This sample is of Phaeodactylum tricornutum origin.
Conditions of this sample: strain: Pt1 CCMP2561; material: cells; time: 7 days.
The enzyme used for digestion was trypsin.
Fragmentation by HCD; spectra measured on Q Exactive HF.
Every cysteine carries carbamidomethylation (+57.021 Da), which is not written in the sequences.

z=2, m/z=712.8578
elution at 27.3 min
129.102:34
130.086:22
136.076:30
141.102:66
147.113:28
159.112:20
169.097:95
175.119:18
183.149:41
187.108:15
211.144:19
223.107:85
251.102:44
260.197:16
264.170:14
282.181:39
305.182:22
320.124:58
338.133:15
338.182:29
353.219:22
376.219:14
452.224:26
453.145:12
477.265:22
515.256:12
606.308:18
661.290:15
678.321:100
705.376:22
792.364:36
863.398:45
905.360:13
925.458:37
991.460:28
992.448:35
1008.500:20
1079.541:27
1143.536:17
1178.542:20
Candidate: APIAM[Oxidation]GYVETASAK (prob. 99%)
Modified residues: oxidation on M5
Chemical formula: C62H101N15O21S
Calculated monoisotopic mass: 1423.7017 Da
Matched intensity: 44%
Backbone bonds with an ion: 10 of 13
Source protein: Aminomethyltransferase (GDCT, B7S451)
Protein positions: 375-388
Taxon: Phaeodactylum tricornutum
Precursor neutral mass: 1423.701 Da
Marked peaks:
129.102:34 y1-H2O
130.086:22 y1-NH3
136.076:30 Y immonium
141.102:66 a2
147.113:28 y1
159.112:20 unknown
169.097:95 b2
175.119:18 unknown
183.149:41 unknown
187.108:15 unknown
211.144:19 unknown
223.107:85 unknown
251.102:44 unknown
260.197:16 unknown
264.170:14 b3-H2O
282.181:39 b3
305.182:22 y3
320.124:58 unknown
338.133:15 unknown
338.182:29 unknown
353.219:22 b4
376.219:14 y4
452.224:26 unknown
453.145:12 unknown
477.265:22 y5
515.256:12 unknown
606.308:18 y6
661.290:15 unknown
678.321:100 unknown
705.376:22 y7
792.364:36 unknown
863.398:45 unknown
905.360:13 unknown
925.458:37 y9
991.460:28 unknown
992.448:35 unknown
1008.500:20 y10-CH4SO
1079.541:27 y11-CH4SO
1143.536:17 y11
1178.542:20 unknown